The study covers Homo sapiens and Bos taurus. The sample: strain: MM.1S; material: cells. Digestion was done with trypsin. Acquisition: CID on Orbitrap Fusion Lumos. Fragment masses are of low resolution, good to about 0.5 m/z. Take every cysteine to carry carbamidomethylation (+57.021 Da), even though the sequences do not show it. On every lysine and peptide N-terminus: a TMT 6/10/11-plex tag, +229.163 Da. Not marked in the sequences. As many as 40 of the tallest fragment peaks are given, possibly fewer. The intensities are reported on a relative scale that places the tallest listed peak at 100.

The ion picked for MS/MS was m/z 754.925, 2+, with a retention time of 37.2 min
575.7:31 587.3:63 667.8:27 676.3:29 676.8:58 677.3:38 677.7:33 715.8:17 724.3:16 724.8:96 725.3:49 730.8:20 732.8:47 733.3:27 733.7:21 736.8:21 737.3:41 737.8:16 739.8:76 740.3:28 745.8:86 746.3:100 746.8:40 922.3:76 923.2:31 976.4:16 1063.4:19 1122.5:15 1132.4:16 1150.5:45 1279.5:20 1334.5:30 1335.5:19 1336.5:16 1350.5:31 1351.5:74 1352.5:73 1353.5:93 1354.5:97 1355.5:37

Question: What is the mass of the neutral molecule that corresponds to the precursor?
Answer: The expression (m/z − 1.00728) × 2 evaluates to 1507.835 Da.

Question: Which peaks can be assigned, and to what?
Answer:
y10: 922.3
b1 +K: 587.3
b6: 976.4
b7 +S: 1063.4
b8 +S: 1150.5
b10 +PS: 1334.5
b10(2+): 667.8
b8-18: 1132.4
a8: 1122.5
precursor-18(2+): 745.8
y10 isotope: 923.2
b10 isotope: 1335.5

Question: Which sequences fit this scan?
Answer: {"KGGSTSSSPSR": 0.99}